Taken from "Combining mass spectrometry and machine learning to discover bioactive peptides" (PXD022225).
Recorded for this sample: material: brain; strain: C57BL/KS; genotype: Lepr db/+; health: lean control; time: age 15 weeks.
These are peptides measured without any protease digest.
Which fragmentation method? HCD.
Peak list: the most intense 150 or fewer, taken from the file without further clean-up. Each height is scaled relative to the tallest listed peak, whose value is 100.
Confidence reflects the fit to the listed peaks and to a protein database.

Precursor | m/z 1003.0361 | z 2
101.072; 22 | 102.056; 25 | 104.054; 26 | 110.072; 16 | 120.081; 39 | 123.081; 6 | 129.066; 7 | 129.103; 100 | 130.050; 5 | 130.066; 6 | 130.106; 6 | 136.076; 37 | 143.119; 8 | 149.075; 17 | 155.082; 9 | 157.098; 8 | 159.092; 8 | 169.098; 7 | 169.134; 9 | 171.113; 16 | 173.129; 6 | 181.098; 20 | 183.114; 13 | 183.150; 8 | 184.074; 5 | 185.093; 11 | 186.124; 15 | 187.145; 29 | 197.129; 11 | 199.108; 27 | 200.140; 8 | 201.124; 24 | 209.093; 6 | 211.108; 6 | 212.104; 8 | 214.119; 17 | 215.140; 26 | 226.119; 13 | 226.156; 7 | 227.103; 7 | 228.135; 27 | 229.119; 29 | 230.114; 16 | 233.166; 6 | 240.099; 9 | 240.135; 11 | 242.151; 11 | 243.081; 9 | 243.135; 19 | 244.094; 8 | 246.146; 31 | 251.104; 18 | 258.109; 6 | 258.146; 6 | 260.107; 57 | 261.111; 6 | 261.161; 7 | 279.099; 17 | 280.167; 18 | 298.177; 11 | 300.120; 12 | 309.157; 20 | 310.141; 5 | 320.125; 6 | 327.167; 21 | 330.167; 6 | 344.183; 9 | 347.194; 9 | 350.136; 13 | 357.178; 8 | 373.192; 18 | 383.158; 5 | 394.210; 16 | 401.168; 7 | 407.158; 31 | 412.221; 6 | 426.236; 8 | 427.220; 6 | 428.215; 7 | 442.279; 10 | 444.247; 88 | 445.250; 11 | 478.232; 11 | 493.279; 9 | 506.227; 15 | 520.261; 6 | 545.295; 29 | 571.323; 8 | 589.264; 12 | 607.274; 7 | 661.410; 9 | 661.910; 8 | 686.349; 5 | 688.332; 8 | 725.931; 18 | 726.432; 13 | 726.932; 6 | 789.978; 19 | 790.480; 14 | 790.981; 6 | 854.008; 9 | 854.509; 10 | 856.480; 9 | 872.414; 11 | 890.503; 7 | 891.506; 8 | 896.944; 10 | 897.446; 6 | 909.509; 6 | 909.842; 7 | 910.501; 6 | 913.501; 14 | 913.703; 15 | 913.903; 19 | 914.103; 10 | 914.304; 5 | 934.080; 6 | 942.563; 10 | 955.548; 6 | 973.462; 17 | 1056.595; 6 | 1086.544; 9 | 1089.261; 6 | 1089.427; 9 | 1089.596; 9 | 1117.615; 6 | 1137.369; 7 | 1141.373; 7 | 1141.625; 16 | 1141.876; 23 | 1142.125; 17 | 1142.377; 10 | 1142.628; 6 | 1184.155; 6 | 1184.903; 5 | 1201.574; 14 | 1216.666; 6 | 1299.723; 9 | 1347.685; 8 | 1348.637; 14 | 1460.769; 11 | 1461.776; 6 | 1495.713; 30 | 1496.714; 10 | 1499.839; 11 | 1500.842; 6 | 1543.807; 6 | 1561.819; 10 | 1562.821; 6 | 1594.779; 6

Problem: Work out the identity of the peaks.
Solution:
mz,ion
246.146,y2 +QV
347.194,y3 +T
444.247,y4 +P
545.295,y5 +T
942.563,y9
1299.723,y12 +DEL
1499.839,y14 +TV
279.099,b2 +DY
350.136,b3 +A
407.158,b4 +G
506.227,b5 +V
607.274,b6 +T
1347.685,b13
1460.769,b14 +L
1561.819,b15 +T
228.135,y2-H2O
229.119,y2-NH3
330.167,y3-NH3
426.236,y4-H2O
427.220,y4-NH3
589.264,b6-H2O
688.332,b7-H2O
1543.807,b15-H2O
251.104,a2
478.232,a5
240.135,int. GVT-H2O
258.146,int. GVT
309.157,int. PTQ-H2O
327.167,int. PTQ
428.215,int. TPTQ
101.072,imm Q
102.056,imm E
136.076,imm Y
445.250,y4 isotope
1461.776,b14 isotope
1500.842,y14 isotope
1562.821,b15 isotope

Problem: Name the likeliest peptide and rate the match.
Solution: DYAGVTVDELGKVLTPTQV
Confidence: 0.99
Not ruled out: none

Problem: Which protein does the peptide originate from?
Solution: Phosphatidylethanolamine-binding protein 1 (Pebp1, P70296), residues 28 to 46.

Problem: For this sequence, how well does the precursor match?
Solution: m/z calculated: 1003.0280. Resulting error: +8.0 ppm.

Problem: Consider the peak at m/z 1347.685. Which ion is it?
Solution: That's b13 at m/z 1347.685, in other words the first 13 residues (DYAGVTVDELGKV), charge 1+.